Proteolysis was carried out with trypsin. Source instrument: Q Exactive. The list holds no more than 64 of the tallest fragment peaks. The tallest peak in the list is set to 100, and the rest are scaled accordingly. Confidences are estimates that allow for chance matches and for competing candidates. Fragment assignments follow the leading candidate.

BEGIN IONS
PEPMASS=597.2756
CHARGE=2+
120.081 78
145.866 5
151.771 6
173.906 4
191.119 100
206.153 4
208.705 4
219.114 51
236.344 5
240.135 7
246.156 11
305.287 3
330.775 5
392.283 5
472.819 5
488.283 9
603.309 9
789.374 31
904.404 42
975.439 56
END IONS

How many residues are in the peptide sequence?
Peptide length = 11 residues.

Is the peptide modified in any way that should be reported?
None to report.

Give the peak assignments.
246.16: y2, 488.28: y4, 603.31: y5, 789.37: y7, 904.40: y8, 975.44: y9, 219.11: b2, 191.12: a2, 120.08: immonium F

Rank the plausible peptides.
AFADGEDLEAR
Chance of being right: 99%

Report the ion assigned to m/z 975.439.
The ion at m/z 975.439 is y9, corresponding to the last 9 residues (ADGEDLEAR), charge 1+.

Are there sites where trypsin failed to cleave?
Missed cleavages: none.

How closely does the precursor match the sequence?
We calculate m/z 597.2753, so the error is +0.5 ppm.